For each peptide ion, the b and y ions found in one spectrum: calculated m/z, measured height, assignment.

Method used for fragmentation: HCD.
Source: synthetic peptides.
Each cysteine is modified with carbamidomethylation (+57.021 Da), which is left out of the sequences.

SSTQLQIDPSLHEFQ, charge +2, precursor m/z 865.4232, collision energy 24
147.076=13.0 (y1);175.071=5.1 (b2)
276.119=2.4 (b3);294.145=7.9 (y2)
404.178=25.5 (b4);423.187=0.9 (y3)
517.262=41.7 (b5);560.246=14.7 (y4)
607.296=1.6 (y10(2+));645.320=29.2 (b6)
663.838=2.1 (y11(2+));673.330=4.6 (y5)
718.854=7.0 (b13(2+));727.867=6.8 (y12(2+))
758.404=30.0 (b7);760.362=5.8 (y6)
778.391=12.9 (y13(2+));792.389=10.8 (b14(2+))
821.907=1.0 (y14(2+));857.415=100.0 (y7)
873.431=19.5 (b8);970.484=0.7 (b9)
972.442=81.6 (y8);1057.516=1.0 (b10)
1085.526=53.5 (y9);1170.600=1.2 (b11)
1213.585=41.4 (y10);1307.659=2.3 (b12)
1326.669=28.3 (y11);1436.702=4.0 (b13)
1454.727=2.3 (y12);1555.775=0.6 (y13)
1583.770=5.0 (b14)

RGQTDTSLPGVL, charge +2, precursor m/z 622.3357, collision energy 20
132.102=1.5 (y1);231.170=3.1 (y2)
288.192=0.3 (y3);330.159=0.1 (b6(2+))
342.188=0.1 (b3);373.675=0.3 (b7(2+))
385.245=72.5 (y4);430.217=3.6 (b8(2+))
443.236=0.4 (b4);478.743=3.3 (b9(2+))
498.329=1.6 (y5);507.254=16.3 (b10(2+))
556.788=39.6 (b11(2+));558.263=0.8 (b5)
659.311=1.1 (b6);746.343=3.4 (b7)
859.427=100.0 (b8);1013.501=18.8 (b10)
1112.569=2.8 (b11)

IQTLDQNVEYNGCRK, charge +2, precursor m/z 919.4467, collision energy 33
147.113=20.4 (y1);242.150=100.0 (b2)
343.198=69.3 (b3);520.266=26.1 (y4)
571.309=21.2 (b5);634.309=34.0 (y5)
797.372=47.1 (y6);798.875=41.2 (y13(2+))
862.905=33.9 (y14(2+));926.415=98.3 (y7)
1025.483=46.4 (y8);1139.526=58.0 (y9)
1267.585=42.6 (y10);1382.612=72.7 (y11)
1495.696=34.8 (y12);1596.744=73.3 (y13)

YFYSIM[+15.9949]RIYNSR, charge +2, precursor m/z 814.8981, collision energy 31
175.119=39.5 (y1);262.151=100.0 (y2)
311.139=45.2 (b2);376.194=3.6 (y3)
404.725=4.7 (y6(2+));474.202=8.5 (b3)
539.257=6.7 (y4);561.234=6.3 (b4)
652.341=13.3 (y5);684.326=7.3 (b10(2+))
977.455=5.5 (b7);1090.539=6.6 (b8)

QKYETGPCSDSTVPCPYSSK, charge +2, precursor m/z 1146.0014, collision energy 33
147.113=1.8 (y1);234.145=2.5 (y2)
321.177=10.4 (y3);420.224=7.1 (b3)
484.240=2.3 (y4);581.293=48.9 (y5)
650.314=1.9 (b5);707.336=2.5 (b6)
741.324=7.8 (y6);838.376=100.0 (y7)
937.445=6.8 (y8);1125.525=8.6 (y10)
1327.583=2.7 (y12);1453.626=5.6 (b13)
1584.667=3.2 (y14);1641.688=2.3 (y15)

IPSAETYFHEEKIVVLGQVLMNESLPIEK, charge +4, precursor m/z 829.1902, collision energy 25
147.113=23.3 (y1);211.144=26.6 (b2)
276.155=12.7 (y2);298.176=3.1 (b3)
369.213=6.1 (b4);486.292=100.0 (y4)
498.256=6.9 (b5);530.771=11.9 (y9(2+))
599.376=14.7 (y5);681.358=21.4 (b18(3+))
686.408=43.4 (y6);714.381=39.9 (b19(3+))
716.841=7.8 (b12(2+));752.075=11.4 (b20(3+))
773.383=17.5 (b13(2+));815.451=31.4 (y7)
822.917=10.8 (b14(2+));872.451=17.1 (b15(2+))
928.993=7.9 (b16(2+));929.494=93.2 (y8)
943.490=5.8 (b25(3+));957.504=12.5 (b17(2+))
982.516=8.0 (y25(3+));1013.535=21.9 (b27(3+))
1021.533=39.5 (b18(2+));1060.534=61.5 (y9)
1067.556=10.9 (y28(3+));1071.068=15.3 (b19(2+))
1173.618=24.4 (y10)